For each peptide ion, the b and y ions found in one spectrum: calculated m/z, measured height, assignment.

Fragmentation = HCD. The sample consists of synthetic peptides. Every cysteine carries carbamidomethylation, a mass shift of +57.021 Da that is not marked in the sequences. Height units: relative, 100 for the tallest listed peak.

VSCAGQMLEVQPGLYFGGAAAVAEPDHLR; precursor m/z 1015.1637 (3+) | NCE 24
175.119 5 y1
187.108 3 b2
288.203 3 y2
347.138 9 b3
418.175 10 b4
425.262 5 y3
468.749 3 y8++
475.197 5 b5
504.267 5 y9++
539.786 5 y10++
540.289 3 y4
575.304 3 y11++
603.255 17 b6
603.815 3 y12++
632.326 5 y13++
637.342 31 y5
705.860 9 y14++
734.296 22 b7
766.384 12 y6
787.392 10 y15++
837.421 34 y7
847.380 19 b8
920.971 100 y18++
936.490 21 y8
976.423 14 b9
985.000 34 y19++
1007.527 22 y9
1034.534 31 y20++
1075.491 24 b10
1078.564 14 y10
1099.055 34 y21++
1149.601 3 y11
1155.598 38 y22++
1203.550 28 b11
1206.623 9 y12
1221.118 26 y23++
1263.644 21 y13
1285.147 7 y24++
1313.658 19 y25++
1349.176 9 y26++
1410.712 12 y14
1429.192 2 y27++
1470.708 3 b14
1472.708 5 y28++
1573.776 7 y15
1633.771 5 b15
1840.934 3 y18

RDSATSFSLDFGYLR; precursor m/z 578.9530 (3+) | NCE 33
175.119 17 y1
272.135 1 b2
288.203 7 y2
328.182 4 y5++
359.167 3 b3
426.696 8 b8++
430.204 9 b4
451.266 11 y3
508.288 64 y4
531.252 20 b5
618.284 56 b6
655.356 82 y5
765.353 32 b7
770.383 100 y6
852.385 38 b8
883.467 25 y7
965.469 3 b9
970.499 28 y8
1080.496 20 b10
1117.568 3 y9
1284.585 1 b12

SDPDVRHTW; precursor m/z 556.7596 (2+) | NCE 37
203.066 24 b2
205.097 31 y1
306.145 30 y2
349.690 22 y5++
404.191 2 b7++
407.204 5 y6++
443.204 10 y3
454.715 2 b8++
455.730 68 y7++
513.244 4 y8++
599.305 22 y4
670.315 9 b6
698.373 100 y5
807.374 6 b7
813.400 63 y6
910.453 67 y7

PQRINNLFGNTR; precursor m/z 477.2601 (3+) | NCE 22
297.653 13 y5++
362.198 47 b6++
418.741 53 b7++
447.231 60 y4
492.275 13 b8++
594.299 100 y5
602.831 7 y10++
666.860 20 y11++
723.390 20 b6
836.474 7 b7

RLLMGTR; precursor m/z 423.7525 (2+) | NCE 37
175.119 100 y1
270.192 7 b2
333.188 10 y3
383.277 16 b3
464.229 21 y4
514.317 11 b4
571.338 27 b5
577.313 43 y5
672.386 12 b6
690.397 41 y6

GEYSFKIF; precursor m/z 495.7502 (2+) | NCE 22
166.086 53 y1
187.071 63 b2
279.170 8 y2
350.135 16 b3
402.718 85 y6++
407.265 6 y3
437.167 8 b4
554.334 27 y4
641.366 55 y5
712.330 7 b6
804.429 100 y6
825.414 54 b7

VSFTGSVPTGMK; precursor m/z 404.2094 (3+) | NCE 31
147.113 100 y1
187.108 63 b2
267.141 21 y5++
278.153 32 y2
334.176 5 b3
335.175 32 y3
435.224 11 b4
436.222 26 y4
492.245 5 b5
533.275 74 y5
579.277 5 b6
632.344 5 y6

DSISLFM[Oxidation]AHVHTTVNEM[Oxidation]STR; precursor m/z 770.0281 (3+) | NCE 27
203.066 10 b2
316.150 6 b3
403.182 9 b4
596.275 2 y10++
645.809 3 y11++
714.338 11 y12++
749.857 9 y13++
753.320 7 y6
823.375 14 y14++
852.388 3 y7
896.909 66 y15++
953.436 38 y8
996.967 100 y17++
1053.509 6 y18++
1054.483 7 y9
1191.542 12 y10
1290.611 2 y11

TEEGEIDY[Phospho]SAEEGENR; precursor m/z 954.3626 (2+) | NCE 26
175.119 5 y1
231.098 30 b2
289.162 12 y2
360.140 17 b3
417.162 9 b4
418.204 2 y3
475.226 34 y4
546.204 31 b5
604.269 28 y5
659.288 14 b6
681.764 8 y11++
733.311 22 y6
774.315 9 b7
774.796 8 y13++
804.348 23 y7
839.317 43 y14++
891.380 44 y8
903.839 5 y15++
1017.345 8 b8
1104.377 4 b9
1134.410 34 y9
1175.414 2 b10
1249.437 100 y10
1304.457 4 b11
1362.521 55 y11
1433.499 2 b12
1491.563 5 y12
1548.585 21 y13
1677.628 4 y14

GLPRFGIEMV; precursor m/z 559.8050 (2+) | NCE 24
118.086 17 y1
171.113 14 b2
249.127 40 y2
378.169 5 y3
424.267 4 b4
435.745 14 b8++
474.752 74 y8++
501.265 22 b9++
571.335 6 b5
628.357 3 b6
695.343 3 y6
741.441 23 b7
851.444 2 y7
870.483 100 b8
948.497 53 y8
1001.524 36 b9

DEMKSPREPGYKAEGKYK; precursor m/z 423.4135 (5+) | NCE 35
147.113 100 y1
219.639 3 y3++
245.077 57 b2
248.150 44 y4++
296.126 3 b5++
310.176 52 y2
312.671 3 y5++
325.152 5 b8+++
348.190 26 y6++
380.873 38 y10+++
412.237 23 y7++
422.703 6 b7++
487.224 29 b8++
493.769 23 y8++
495.293 35 y4
508.272 22 y13+++
522.280 37 y9++
537.283 61 y14+++
564.261 15 b10++
570.806 35 y10++
579.981 27 y15+++
624.335 35 y5
645.793 6 b11++
695.372 48 y6
761.904 5 y13++
805.420 8 y14++
823.467 5 y7

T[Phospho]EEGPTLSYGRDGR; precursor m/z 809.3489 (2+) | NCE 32
175.119 4 y1
232.140 100 y2
347.167 5 y3
462.238 5 y8++
560.290 2 y5
561.289 14 y10++
589.799 99 y11++
654.321 53 y12++
718.842 70 y13++
723.353 4 y6
810.385 8 y7
1178.591 4 y11

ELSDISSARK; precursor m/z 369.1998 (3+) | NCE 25
147.113 1 y1
231.145 3 y4++
243.134 1 b2
274.661 15 y5++
331.203 32 y6++
374.251 5 y3
388.717 19 y7++
432.233 100 y8++
461.283 18 y4
488.775 3 y9++
548.315 56 y5
661.399 11 y6
776.426 2 y7